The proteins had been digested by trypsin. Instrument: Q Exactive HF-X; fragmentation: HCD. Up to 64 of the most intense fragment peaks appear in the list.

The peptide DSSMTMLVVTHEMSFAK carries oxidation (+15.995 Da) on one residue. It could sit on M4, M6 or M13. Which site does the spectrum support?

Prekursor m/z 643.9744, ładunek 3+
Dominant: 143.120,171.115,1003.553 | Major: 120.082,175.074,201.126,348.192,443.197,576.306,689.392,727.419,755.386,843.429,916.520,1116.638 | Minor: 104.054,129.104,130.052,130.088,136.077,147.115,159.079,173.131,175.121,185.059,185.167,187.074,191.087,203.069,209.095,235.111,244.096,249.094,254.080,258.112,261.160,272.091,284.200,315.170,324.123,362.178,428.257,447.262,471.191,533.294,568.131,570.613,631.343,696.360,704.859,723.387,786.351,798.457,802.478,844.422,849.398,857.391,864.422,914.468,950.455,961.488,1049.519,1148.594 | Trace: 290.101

Evidence: y12++ at 704.859 and y13++ at 755.386. Fits M6. Does not fit M4. Localization to M6 is in line with y11++ at 631.343, y8 at 950.455 and y9 at 1049.519; localization to M13 is not. Answer: M6 (DSSMTM(ox)LVVTHEMSFAK).

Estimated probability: 0.99
Assigned peaks: {"147.115": "y1", "849.398": "y7", "950.455": "y8", "1049.519": "y9", "1148.594": "y10", "631.343": "y11++", "704.859": "y12++", "755.386": "y13++", "864.422": "y15++", "203.069": "b2", "290.101": "b3", "129.104": "y1-H2O", "130.088": "y1-NH3", "201.126": "y2-NH3", "348.192": "y3-NH3", "723.387": "y13-CH4SO++", "185.059": "b2-H2O", "272.091": "b3-H2O", "175.074": "a2", "362.178": "internal TM(ox)L", "104.054": "imm(M)", "120.082": "imm(F)"}